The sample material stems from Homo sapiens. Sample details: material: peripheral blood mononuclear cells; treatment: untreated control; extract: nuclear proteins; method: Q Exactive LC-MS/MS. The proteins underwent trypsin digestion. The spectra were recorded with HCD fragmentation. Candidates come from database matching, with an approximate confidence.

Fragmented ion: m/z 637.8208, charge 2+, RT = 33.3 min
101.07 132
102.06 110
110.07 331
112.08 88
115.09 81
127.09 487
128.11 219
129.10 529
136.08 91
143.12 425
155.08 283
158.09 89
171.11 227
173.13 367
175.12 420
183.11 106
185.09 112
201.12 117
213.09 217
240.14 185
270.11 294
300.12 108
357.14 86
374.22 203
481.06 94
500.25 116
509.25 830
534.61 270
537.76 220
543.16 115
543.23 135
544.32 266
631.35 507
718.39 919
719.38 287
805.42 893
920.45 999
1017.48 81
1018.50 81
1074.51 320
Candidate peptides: {"VTGPN[Deamidated]SSSGIQAR": 0.99}
PTMs: deamidation on N5; Molecular formula: C51H87N17O21; Monoisotopic mass: 1273.6262 Da; Explained intensity: 78%; Species: Homo sapiens; Precursor neutral mass: 1273.627 Da
Identified fragments: y9 920.45, y7 718.39, y8 805.42, y10^2 509.25, y6 631.35, int. GP-CO 127.09, int. GI-CO 143.12, y1 175.12, a2 173.13, y11 1074.51, int. GPN[Deamidated] 270.11, int. GP 155.08, y5 544.32, int. GI 171.11, y11^2 537.76, int. PN[Deamidated] 213.09, y3 374.22, b3-H2O 240.14, immonium Q 101.07, b2 201.12, y10-H2O^2 500.25, int. PN[Deamidated]-CO 185.09, int. PN[Deamidated]S 300.12, b2-H2O 183.11, y1-NH3 158.09, int. GPN[Deamidated]S 357.14